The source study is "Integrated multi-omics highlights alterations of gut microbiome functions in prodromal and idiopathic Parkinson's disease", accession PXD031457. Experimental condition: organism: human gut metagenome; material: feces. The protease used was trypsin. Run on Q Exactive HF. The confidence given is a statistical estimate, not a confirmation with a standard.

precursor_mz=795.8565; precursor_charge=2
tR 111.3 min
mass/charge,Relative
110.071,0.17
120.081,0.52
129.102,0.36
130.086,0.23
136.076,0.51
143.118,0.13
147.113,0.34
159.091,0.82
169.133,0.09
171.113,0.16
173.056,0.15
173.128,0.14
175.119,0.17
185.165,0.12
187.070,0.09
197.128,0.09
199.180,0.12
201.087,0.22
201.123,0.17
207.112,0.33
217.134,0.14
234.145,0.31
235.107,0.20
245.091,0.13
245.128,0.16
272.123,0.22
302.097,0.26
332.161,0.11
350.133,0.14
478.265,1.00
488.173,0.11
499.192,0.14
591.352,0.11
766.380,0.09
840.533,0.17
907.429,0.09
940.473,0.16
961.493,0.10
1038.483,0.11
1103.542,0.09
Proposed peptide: DGEWYSFDIPFSK
Certainty: confident, 99%
Elemental formula: C76H99N15O23
Calculated mass: 1589.7038 Da
Bond coverage: 8 of 12
Residues the ladder does not order: D1-G2, S6-D8, P10-F11
Matched peaks: 120.081: F immonium | 129.102: y1-H2O | 130.086: y1-NH3 | 136.076: Y immonium | 147.113: y1 | 159.091: W immonium | 173.056: b2 | 187.070: internal GE | 207.112: internal SF-CO | 217.134: internal PF-CO | 234.145: y2 | 235.107: internal SF | 245.128: internal PF | 302.097: b3 | 332.161: internal PFS | 350.133: internal SFD | 478.265: y4 | 488.173: b4 | 591.352: y5 | 940.473: y8 | 1103.542: y9